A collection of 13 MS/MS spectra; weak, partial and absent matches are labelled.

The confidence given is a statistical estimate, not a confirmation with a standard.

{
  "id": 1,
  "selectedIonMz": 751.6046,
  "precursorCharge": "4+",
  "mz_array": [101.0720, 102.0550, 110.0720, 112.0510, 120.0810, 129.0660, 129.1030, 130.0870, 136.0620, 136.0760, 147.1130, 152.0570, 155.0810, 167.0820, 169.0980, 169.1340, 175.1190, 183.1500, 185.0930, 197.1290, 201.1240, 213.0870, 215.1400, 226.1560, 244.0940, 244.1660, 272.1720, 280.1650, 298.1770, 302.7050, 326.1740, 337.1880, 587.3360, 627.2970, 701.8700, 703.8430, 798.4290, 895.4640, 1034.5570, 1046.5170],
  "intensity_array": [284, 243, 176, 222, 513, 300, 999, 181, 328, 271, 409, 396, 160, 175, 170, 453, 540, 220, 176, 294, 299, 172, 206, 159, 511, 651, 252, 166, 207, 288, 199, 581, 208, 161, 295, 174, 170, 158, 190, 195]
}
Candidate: no reliable match

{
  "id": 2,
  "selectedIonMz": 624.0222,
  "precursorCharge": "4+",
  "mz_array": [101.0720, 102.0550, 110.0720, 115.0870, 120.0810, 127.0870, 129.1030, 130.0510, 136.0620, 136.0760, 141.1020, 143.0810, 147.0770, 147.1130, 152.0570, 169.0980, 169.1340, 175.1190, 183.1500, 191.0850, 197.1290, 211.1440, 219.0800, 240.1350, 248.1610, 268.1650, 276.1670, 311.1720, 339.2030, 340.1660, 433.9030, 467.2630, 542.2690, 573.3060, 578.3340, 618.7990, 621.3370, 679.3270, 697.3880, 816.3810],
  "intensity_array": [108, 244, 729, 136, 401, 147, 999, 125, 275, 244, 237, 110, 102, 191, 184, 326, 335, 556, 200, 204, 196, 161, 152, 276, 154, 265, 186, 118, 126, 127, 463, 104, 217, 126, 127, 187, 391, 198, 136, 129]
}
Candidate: M[Oxidation]ANIGRSET[Phospho]PET[Phospho]IVHHHETR as its M+2 isotope
Certainty: 0.45
Alternatives: M[Oxidation]ANIGRS[Phospho]ET[Phospho]PETIVHHHETR as its M+2 isotope [0.30]; M[Oxidation]ANIGRS[Phospho]ETPET[Phospho]IVHHHETR as its M+2 isotope [0.15]
The peaks do not settle the modification site.
Ions assigned (first sequence): 102.0550 imm(E), 110.0720 imm(H), 175.1190 y1, 191.0850 a2, 219.0800 b2, 276.1670 y2, 340.1660 y5++, 542.2690 y4, 679.3270 y5, 816.3810 y6

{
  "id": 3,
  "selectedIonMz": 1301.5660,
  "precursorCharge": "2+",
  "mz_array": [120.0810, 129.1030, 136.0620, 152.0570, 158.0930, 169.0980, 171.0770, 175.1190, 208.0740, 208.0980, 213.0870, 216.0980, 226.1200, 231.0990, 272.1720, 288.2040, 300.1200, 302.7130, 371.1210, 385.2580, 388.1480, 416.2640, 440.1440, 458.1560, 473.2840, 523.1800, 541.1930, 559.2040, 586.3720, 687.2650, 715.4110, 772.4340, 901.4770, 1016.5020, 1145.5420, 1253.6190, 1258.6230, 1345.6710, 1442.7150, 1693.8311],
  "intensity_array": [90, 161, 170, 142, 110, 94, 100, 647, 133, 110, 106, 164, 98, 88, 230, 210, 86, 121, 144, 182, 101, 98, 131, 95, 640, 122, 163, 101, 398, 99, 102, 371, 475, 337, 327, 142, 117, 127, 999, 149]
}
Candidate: TNGDSTES[Phospho]SSLPSLEDEGEIGQLR as its M+1 isotope
Certainty: 0.30
Alternatives: TNGDSTESS[Phospho]SLPSLEDEGEIGQLR as its M+1 isotope [0.30]; TNGDSTESSS[Phospho]LPSLEDEGEIGQLR as its M+1 isotope [0.25]; TNGDST[Phospho]ESSSLPSLEDEGEIGQLR as its M+1 isotope [0.05]
The peaks do not settle the modification site.
Ions assigned (first sequence): 158.0930 y1-NH3, 175.1190 y1, 213.0870 int TE-H2O, 216.0980 b2, 231.0990 int TE, 288.2040 y2, 371.1210 b4-NH3, 388.1480 b4, 416.2640 y3, 458.1560 b5-NH3, 473.2840 y4, 559.2040 b6-NH3, 586.3720 y5, 687.2650 b7-H2O, 715.4110 y6, 772.4340 y7, 901.4770 y8, 1016.5020 y9, 1145.5420 y10, 1258.6230 y11, 1345.6710 y12, 1442.7150 y13

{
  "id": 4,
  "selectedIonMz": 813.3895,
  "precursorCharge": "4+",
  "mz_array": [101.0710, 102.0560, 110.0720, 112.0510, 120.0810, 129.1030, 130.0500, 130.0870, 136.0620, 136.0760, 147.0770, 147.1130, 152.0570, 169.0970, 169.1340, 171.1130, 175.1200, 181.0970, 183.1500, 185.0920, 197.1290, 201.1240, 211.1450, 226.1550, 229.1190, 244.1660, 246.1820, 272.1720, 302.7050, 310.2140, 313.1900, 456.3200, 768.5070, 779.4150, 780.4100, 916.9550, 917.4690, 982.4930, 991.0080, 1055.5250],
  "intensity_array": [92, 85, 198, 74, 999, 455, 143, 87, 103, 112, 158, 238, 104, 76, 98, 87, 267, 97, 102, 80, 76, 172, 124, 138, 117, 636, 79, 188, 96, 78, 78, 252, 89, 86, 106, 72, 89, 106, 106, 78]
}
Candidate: KHSANAGLFEPTLPSTSTSN[Deamidated]LDQIQAES[Phospho]PK as its M+1 isotope
Certainty: 0.35
Alternatives: KHSANAGLFEPTLPSTSTSNLDQIQAES[Phospho]PK as its M+2 isotope [0.10]; KHSANAGLFEPTLPSTSTSNLDQ[Deamidated]IQAES[Phospho]PK as its M+1 isotope [0.05]; KHSANAGLFEPTLPSTSTSNLDQIQ[Deamidated]AES[Phospho]PK as its M+1 isotope [0.05]
The 1 Da shift has two readings: isotope or deamidation.
Ions assigned (first sequence): 101.0710 imm(Q), 102.0560 imm(E), 110.0720 imm(H), 120.0810 imm(F), 129.1030 y1-H2O, 130.0870 y1-NH3, 147.1130 y1, 226.1550 y2-H2O, 244.1660 y2, 313.1900 y3-H3PO4, 779.4150 b8, 1055.5250 b10

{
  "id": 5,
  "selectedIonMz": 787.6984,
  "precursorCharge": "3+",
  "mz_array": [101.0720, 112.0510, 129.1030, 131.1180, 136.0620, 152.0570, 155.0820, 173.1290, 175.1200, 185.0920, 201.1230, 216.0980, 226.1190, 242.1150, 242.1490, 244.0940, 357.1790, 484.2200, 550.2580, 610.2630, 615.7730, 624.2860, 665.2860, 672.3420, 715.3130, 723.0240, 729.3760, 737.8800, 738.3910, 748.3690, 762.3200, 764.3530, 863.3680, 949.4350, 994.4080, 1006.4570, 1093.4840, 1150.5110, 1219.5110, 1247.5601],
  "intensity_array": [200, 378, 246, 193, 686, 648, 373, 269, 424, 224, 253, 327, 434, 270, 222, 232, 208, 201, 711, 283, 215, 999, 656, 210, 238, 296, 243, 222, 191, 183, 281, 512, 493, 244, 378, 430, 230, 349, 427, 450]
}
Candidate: TNSSKLS[Phospho]LTTPGSGGQVDNSSSR as its M+1 isotope
Certainty: 0.25
Alternatives: TNSS[Phospho]KLSLTTPGSGGQVDNSSSR as its M+1 isotope [0.25]; TNS[Phospho]SKLSLTTPGSGGQVDNSSSR as its M+1 isotope [0.25]; TNSSKLSLTT[Phospho]PGSGGQVDNSSSR as its M+1 isotope [0.05]
The peaks do not settle the modification site.
Ions assigned (first sequence): 101.0720 imm(Q), 175.1200 y1, 216.0980 b2, 242.1150 int PGS, 357.1790 int TTPG, 550.2580 y5, 615.7730 y13-NH3++, 624.2860 y13++, 665.2860 y6, 764.3530 y7, 949.4350 y9, 1006.4570 y10, 1093.4840 y11, 1150.5110 y12, 1247.5601 y13

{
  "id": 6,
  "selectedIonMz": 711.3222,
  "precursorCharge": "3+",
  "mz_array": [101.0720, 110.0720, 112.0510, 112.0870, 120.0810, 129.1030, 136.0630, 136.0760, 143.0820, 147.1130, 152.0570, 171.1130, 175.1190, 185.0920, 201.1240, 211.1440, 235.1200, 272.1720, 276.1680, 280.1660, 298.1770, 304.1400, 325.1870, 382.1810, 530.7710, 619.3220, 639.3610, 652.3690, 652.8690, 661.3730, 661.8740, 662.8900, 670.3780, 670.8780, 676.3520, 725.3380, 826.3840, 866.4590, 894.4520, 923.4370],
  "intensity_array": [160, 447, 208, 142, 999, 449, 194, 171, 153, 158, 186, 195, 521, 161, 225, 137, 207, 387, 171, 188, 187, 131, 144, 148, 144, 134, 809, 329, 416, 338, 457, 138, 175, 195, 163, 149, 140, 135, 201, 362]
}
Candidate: SPHPSLFQNTPTGS[Phospho]FYNR as its M+2 isotope
Certainty: 0.50
Ions assigned: 101.0720 imm(Q), 110.0720 imm(H), 112.0870 imm(R-NH3), 120.0810 imm(F), 136.0760 imm(Y), 175.1190 y1, 185.0920 b2, 280.1660 int PSL-H2O, 298.1770 int PSL, 304.1400 b3-H2O, 619.3220 b6, 725.3380 y6-H3PO4, 826.3840 y7-H3PO4, 894.4520 b8, 923.4370 y8-H3PO4

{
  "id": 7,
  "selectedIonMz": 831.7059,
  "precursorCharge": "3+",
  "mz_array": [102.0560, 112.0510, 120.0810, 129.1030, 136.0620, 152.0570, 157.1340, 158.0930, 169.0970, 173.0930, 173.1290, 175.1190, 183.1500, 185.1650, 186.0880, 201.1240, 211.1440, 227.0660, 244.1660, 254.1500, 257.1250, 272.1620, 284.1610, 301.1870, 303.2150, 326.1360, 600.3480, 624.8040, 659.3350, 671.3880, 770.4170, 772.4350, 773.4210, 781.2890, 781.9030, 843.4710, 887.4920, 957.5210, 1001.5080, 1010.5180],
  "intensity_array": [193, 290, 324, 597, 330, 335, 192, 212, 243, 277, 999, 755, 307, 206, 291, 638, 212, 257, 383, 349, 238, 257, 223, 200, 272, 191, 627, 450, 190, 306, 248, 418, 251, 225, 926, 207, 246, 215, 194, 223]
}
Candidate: ALSLAS[Phospho]TKGGSS[Phospho]DAENATAPAEKR as its M+1 isotope
Certainty: 0.25
Alternatives: ALSLAS[Phospho]TKGGS[Phospho]SDAENATAPAEKR as its M+1 isotope [0.15]; ALSLAS[Phospho]T[Phospho]KGGSSDAENATAPAEKR as its M+1 isotope [0.15]; ALSLAST[Phospho]KGGSS[Phospho]DAENATAPAEKR as its M+1 isotope [0.10]
The peaks do not settle the modification site.
Ions assigned (first sequence): 102.0560 imm(E), 157.1340 a2, 158.0930 y1-NH3, 175.1190 y1, 244.1660 a3, 254.1500 b3-H2O, 272.1620 b3, 303.2150 y2, 600.3480 y5, 671.3880 y6, 772.4350 y7, 843.4710 y8, 957.5210 y9

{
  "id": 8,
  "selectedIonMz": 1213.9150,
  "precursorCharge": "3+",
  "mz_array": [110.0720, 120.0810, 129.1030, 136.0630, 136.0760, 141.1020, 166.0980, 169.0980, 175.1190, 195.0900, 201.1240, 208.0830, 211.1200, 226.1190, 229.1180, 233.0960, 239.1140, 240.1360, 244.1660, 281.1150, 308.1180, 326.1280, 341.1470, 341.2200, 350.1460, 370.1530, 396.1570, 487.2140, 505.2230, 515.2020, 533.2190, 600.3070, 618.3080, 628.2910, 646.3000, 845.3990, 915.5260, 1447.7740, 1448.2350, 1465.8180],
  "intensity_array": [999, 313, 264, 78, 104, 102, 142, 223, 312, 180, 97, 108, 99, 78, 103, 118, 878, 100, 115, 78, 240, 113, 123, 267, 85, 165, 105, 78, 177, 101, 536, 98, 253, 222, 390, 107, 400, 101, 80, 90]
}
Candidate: HTMYIPAMPVPDHPENPFPSS[Phospho]PSLPATASSIIR as its M+2 isotope
Certainty: 0.25
Alternatives: HTMYIPAMPVPDHPENPFPSSPS[Phospho]LPATASSIIR as its M+2 isotope [0.20]; HTMYIPAMPVPDHPENPFPS[Phospho]SPSLPATASSIIR as its M+2 isotope [0.15]
The peaks do not settle the modification site.
Ions assigned (first sequence): 110.0720 imm(H), 120.0810 imm(F), 136.0760 imm(Y), 141.1020 int PA-CO, 169.0980 int PA, 175.1190 y1, 201.1240 int SL, 211.1200 a2, 233.0960 int TM, 239.1140 b2, 341.1470 int PEN, 350.1460 int PDH, 370.1530 b3, 396.1570 int TMY, 505.2230 a4, 515.2020 b4-H2O, 533.2190 b4, 618.3080 a5, 628.2910 b5-H2O, 646.3000 b5, 915.5260 y9

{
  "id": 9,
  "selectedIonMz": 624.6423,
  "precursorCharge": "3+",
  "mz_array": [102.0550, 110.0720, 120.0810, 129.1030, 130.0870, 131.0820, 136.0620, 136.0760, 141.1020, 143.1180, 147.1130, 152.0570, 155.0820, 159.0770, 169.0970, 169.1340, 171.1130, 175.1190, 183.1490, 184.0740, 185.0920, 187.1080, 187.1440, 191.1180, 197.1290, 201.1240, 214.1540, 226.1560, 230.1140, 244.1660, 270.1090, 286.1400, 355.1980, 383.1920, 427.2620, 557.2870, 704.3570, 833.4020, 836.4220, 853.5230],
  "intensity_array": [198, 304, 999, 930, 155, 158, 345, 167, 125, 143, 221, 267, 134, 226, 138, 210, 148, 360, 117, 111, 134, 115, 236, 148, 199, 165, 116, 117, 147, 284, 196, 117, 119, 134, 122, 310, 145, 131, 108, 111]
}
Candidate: RSLS[Phospho]MFESPGDIVKPK as its M+1 isotope
Certainty: 0.50
Alternatives: RS[Phospho]LSMFESPGDIVKPK as its M+1 isotope [0.35]
The peaks do not settle the modification site.
Ions assigned (first sequence): 102.0550 imm(E), 120.0810 imm(F), 129.1030 y1-H2O, 130.0870 y1-NH3, 147.1130 y1, 226.1560 y2-H2O, 244.1660 y2, 270.1090 int PGD, 286.1400 int GDI, 383.1920 int PGDI, 427.2620 y8++, 557.2870 b5-H3PO4, 704.3570 b6-H3PO4, 833.4020 b7-H3PO4, 853.5230 y8

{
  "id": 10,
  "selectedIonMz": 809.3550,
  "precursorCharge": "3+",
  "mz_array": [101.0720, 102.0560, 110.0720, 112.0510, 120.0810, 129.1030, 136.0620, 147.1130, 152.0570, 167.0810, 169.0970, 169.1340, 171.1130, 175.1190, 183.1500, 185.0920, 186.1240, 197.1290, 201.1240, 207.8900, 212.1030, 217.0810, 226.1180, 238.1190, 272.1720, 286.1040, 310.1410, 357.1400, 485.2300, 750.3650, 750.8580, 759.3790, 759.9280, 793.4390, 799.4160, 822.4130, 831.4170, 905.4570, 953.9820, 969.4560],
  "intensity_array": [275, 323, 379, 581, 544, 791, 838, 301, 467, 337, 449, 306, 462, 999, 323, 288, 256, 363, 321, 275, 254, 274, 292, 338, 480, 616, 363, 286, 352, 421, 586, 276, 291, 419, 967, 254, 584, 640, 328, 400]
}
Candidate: TDS[Phospho]APPDPNREPVPSTM[Oxidation]AGHPR as its M+1 isotope
Certainty: 0.85
Ions assigned: 102.0560 imm(E), 110.0720 imm(H), 175.1190 y1, 217.0810 b2, 272.1720 y2, 286.1040 b3-H3PO4, 310.1410 int PPD, 357.1400 b4-H3PO4, 485.2300 y9++, 799.4160 y15-CH4SO++, 822.4130 y15-H2O++, 831.4170 y15++, 905.4570 y9-CH4SO, 969.4560 y9

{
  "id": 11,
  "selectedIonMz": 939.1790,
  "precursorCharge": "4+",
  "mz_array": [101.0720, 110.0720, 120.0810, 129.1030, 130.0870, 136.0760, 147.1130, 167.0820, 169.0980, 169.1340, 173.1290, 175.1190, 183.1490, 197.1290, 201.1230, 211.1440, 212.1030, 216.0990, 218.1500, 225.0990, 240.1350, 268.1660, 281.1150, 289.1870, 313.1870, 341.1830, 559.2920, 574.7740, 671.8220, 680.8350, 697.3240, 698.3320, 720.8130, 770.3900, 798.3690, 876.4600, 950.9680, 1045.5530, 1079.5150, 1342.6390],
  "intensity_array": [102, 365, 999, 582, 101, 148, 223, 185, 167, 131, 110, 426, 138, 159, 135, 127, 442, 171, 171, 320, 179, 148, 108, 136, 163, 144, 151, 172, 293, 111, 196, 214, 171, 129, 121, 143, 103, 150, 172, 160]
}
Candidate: HSLSSGGATSNQNTSLPNPSGVFAPPS[Phospho]PFHNGTNHR as its M+2 isotope
Certainty: 0.90
Ions assigned: 101.0720 imm(Q), 110.0720 imm(H), 120.0810 imm(F), 169.0980 int AP, 173.1290 int SL-CO, 175.1190 y1, 183.1490 int LP-CO, 201.1230 int SL, 211.1440 int LP, 212.1030 int PN, 216.0990 int NT, 225.0990 b2, 341.1830 int PSGV, 559.2920 int PSGVFA, 574.7740 y10-H3PO4++, 671.8220 y12-H3PO4++, 697.3240 b8, 698.3320 y6, 720.8130 y12++, 798.3690 b9, 950.9680 y18-H3PO4++, 1079.5150 y9, 1342.6390 y12-H3PO4

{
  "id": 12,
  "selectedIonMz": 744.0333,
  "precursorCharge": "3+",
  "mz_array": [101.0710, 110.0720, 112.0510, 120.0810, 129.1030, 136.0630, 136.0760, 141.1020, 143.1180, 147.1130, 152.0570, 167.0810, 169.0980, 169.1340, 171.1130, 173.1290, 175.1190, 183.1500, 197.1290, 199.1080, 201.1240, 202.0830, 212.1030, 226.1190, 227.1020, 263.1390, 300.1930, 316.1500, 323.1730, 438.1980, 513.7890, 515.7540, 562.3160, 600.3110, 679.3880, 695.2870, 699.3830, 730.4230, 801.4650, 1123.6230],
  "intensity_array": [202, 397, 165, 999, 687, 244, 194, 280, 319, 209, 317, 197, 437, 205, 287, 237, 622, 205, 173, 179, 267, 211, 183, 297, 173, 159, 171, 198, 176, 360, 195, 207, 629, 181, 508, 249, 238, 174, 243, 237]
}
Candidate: S[Phospho]MSAPPQDLVPPQAGALSNLR as its M+1 isotope
Certainty: 0.30
Alternatives: SMS[Phospho]APPQDLVPPQAGALSNLR as its M+1 isotope [0.30]
The peaks do not settle the modification site.
Ions assigned (first sequence): 101.0710 imm(Q), 175.1190 y1, 513.7890 y10++, 562.3160 y11++, 730.4230 y7, 801.4650 y8, 1123.6230 y11

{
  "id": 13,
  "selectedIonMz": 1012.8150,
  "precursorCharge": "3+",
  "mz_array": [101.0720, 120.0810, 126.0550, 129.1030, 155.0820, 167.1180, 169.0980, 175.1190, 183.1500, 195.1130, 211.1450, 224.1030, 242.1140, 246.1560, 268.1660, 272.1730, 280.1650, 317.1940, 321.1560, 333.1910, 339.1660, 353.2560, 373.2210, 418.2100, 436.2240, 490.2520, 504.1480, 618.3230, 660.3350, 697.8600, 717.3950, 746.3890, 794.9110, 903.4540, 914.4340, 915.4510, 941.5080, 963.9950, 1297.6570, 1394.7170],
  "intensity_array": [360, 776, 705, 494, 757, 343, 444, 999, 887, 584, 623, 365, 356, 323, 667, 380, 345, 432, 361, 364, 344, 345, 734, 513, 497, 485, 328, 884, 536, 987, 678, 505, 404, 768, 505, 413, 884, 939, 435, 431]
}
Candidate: QGT[Phospho]PGSVTGFPPPSGPPPPGMAPLAPTEGTR as its M+1 isotope
Certainty: 0.75
Alternatives: QGTPGS[Phospho]VTGFPPPSGPPPPGMAPLAPTEGTR as its M+1 isotope [0.10]; QGTPGSVT[Phospho]GFPPPSGPPPPGMAPLAPTEGTR as its M+1 isotope [0.05]
The peaks do not settle the modification site.
Ions assigned (first sequence): 101.0720 a1, 120.0810 imm(F), 175.1190 y1, 224.1030 int PGS-H2O, 242.1140 int PGS, 333.1910 y3, 339.1660 int PPSG, 436.2240 int PPPSG, 504.1480 b5-NH3, 660.3350 y6, 697.8600 y14++, 746.3890 y15++, 794.9110 y16++, 914.4340 b10-H3PO4, 915.4510 y19++, 941.5080 y9, 963.9950 y20++, 1297.6570 y13, 1394.7170 y14

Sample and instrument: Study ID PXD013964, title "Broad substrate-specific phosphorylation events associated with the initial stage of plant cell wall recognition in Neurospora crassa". Organism of origin: Neurospora crassa. The peptides result from digestion with trypsin. The measurements were made on Q Exactive.